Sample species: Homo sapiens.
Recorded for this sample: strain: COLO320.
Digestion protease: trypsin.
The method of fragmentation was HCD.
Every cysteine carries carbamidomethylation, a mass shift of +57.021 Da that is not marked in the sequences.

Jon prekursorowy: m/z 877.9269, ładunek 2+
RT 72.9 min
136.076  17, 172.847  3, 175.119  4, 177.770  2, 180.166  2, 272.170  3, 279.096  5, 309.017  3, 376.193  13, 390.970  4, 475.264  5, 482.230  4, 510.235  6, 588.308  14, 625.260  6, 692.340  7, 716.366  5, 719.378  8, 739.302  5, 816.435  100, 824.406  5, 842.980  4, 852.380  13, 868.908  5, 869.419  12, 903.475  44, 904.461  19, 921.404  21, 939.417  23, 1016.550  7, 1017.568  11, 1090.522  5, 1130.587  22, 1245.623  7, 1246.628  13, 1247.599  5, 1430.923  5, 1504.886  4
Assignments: y1 175.119, y3 376.193, y4 475.264, y6 719.378, y7 816.435, y8 903.475, y9 1016.550, y10 1130.587, y11 1245.623, b5 510.235, b6 625.260, b7 739.302, b8 852.380, b9 939.417, b9-H2O 921.404, precursor-H2O++ 868.908, precursor-NH3++ 869.419
Best match: DLGSHDNLSPPFVNSR
Probability correct: 99%
Close rivals: -
Molecular formula: C75H115N23O26
Calculated monoisotopic mass: 1753.8384 Da
Precursor error: +0.5 ppm
Matched intensity: 68%
Observed mass: 1753.839 Da
Order not fixed by the main ion series: D1-H5, P11-F12, N14-S15